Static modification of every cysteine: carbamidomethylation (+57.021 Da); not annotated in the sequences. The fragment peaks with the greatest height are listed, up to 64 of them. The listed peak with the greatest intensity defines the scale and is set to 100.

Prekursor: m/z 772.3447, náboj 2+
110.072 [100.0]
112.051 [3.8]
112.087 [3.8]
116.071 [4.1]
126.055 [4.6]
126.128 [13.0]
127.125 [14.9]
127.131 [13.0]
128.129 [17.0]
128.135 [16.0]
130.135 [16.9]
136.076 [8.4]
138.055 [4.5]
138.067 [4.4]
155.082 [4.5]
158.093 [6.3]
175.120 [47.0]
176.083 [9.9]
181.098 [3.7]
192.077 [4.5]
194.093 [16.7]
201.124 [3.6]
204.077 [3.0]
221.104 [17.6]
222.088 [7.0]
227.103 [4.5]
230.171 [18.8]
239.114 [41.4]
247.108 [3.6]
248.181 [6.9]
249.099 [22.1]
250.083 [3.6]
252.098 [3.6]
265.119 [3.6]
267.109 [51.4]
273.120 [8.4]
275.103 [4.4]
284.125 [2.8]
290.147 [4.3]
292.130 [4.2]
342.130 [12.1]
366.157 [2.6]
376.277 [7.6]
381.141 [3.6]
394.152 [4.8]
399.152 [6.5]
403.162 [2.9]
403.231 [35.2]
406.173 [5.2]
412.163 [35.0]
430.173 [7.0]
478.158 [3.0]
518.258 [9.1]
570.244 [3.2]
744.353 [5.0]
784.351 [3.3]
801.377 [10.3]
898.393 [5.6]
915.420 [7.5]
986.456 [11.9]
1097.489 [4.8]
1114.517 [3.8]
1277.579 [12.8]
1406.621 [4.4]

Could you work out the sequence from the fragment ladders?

The neutral mass is 1542.675 Da for the 2+ precursor at m/z 772.3447.

y series, read from the C-terminus, beginning at water plus a proton (19.018):
y1 175.120: +156.102 = R
y2 290.147: +115.027 = maybe D
y3 403.231: +113.084 = L/I
y4 518.258: +115.027 = D
y6 744.353: +226.095 = perhaps E + P (order unknown)
y7 801.377: +57.024 = G
y8 915.420: +114.043 = N
y9 986.456: +71.036 = A
y10 1114.517: +128.061 = Q
y11 1277.579: +163.062 = Y
y12 1406.621: +129.042 = E
Step from the last y ion to MH+: 137.06 = H

For the b series, read from the N-terminus and start from a proton (1.007):
b2 267.109: +266.102 = perhaps E + H (order unknown)
b3 430.173: +163.064 = Y

These singly charged ions give only part of the sequence: HEYQANG[226.095 Da]DL[115.027 Da]R. Each L may be isoleucine.

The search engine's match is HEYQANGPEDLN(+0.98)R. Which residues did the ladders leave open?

226.095 Da is PE, whose residues add up to 226.095.
115.027 Da is N(+0.98), whose residues add up to 115.027.
The whole peptide comes to 1542.670 Da, against 1542.675 measured.

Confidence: high, 99%
Peak annotations:
* 175.120 = y1
* 290.147 = y2
* 403.231 = y3
* 518.258 = y4
* 744.353 = y6
* 801.377 = y7
* 915.420 = y8
* 986.456 = y9
* 1114.517 = y10
* 1277.579 = y11
* 1406.621 = y12
* 267.109 = b2
* 430.173 = b3
* 158.093 = y1-17
* 273.120 = y2-17
* 784.351 = y7-17
* 898.393 = y8-17
* 1097.489 = y10-17
* 249.099 = b2-18
* 412.163 = b3-18
* 239.114 = a2
* 155.082 = internal-GP
* 227.103 = internal-PE
* 284.125 = internal-GPE
* 292.130 = internal-YQ
* 342.130 = internal-PED
* 399.152 = internal-GPED
* 570.244 = internal-PEDLN(+0.98)
* 110.072 = immonium H
* 112.087 = immonium R-17
* 136.076 = immonium Y